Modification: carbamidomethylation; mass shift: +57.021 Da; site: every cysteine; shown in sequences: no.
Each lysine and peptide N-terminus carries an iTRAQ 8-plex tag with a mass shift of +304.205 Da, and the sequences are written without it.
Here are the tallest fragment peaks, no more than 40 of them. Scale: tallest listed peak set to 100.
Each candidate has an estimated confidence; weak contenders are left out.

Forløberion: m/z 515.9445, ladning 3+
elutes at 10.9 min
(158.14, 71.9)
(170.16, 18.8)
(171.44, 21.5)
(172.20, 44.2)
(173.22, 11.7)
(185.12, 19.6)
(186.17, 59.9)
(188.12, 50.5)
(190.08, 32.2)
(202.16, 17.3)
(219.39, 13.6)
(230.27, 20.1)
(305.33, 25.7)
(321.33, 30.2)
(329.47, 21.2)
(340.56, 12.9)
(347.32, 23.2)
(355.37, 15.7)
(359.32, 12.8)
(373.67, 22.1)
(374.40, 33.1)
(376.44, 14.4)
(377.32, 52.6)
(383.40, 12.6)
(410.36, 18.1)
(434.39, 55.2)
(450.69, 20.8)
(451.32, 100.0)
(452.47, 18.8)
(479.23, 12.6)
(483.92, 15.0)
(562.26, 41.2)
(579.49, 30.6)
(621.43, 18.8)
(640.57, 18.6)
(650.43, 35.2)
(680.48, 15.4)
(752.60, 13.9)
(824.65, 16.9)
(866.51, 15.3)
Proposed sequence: ETDSETQK
Posterior probability: 98%
Alternative assignments: -
Molecular formula: C50[13C]14H108N16[15N]2O25; Explained intensity: 24%; Bonds covered: 5 of 7; Precursor neutral mass: 1544.812 Da; Stretches of unproven order: T2-D3, S4-E5
Ions assigned: 451.32 [y1], 434.39 [b1], 650.43 [b3], 579.49 [y2], 452.47 [y1 iso1], 680.48 [y3], 866.51 [b5]

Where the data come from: Organism(s): Rattus rattus. Proteolysis: trypsin. These are CID spectra acquired on LTQ Orbitrap Velos. Fragments were measured at unit resolution, so match them within 0.5 m/z.